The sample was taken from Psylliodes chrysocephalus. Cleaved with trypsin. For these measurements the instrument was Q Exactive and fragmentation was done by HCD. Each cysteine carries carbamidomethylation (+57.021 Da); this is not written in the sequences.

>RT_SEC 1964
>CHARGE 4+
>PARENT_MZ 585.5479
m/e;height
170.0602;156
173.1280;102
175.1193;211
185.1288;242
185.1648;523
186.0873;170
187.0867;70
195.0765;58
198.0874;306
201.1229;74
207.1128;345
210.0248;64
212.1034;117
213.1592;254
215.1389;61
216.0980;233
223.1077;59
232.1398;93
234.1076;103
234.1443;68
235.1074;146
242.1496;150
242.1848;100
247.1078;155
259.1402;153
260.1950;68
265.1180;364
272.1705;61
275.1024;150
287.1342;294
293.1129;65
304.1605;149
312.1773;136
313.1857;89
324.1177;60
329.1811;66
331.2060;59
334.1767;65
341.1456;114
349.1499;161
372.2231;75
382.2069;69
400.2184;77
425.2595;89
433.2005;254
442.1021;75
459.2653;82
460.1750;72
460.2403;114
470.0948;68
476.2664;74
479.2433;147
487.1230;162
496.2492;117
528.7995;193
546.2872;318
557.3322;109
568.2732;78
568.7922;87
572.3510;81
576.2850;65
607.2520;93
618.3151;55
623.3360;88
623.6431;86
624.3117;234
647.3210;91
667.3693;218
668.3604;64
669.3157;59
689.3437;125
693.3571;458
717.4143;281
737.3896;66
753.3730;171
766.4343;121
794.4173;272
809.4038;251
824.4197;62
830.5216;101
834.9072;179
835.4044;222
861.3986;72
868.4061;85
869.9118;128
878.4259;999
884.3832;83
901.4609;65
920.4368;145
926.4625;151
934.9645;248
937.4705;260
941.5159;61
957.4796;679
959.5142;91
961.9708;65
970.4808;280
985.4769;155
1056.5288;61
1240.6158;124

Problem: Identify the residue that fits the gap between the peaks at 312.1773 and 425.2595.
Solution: That is a gap of 113.0822, so it matches leucine or isoleucine (L/I) (residue mass 113.0841).

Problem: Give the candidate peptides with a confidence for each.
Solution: ASGAIALSYGAHSNLCVNQIHR
Estimated confidence: 99%

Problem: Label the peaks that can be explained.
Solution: y15 2+ (878.43); b3-H2O (198.09); b4 (287.13); y17 2+ (970.48); y16 2+ (934.96); b3 (216.10); y14 2+ 13C (835.40); y5 (667.37); y1 (175.12); y14 2+ (834.91); y13 2+ (753.37); a4 (259.14); y7 (926.46); int GAI (242.15); y2 (312.18); y15-NH3 2+ (869.91); y11 2+ (689.34); y10 (1240.62); y6 (766.43); y17 3+ (647.32); y3 (425.26); int GAIA (313.19); y9-NH3 2+ (568.79); y16 3+ (623.64); b5 (400.22); a5 (372.22); b5-H2O (382.21); int SGAI (329.18); y17-NH3 2+ (961.97)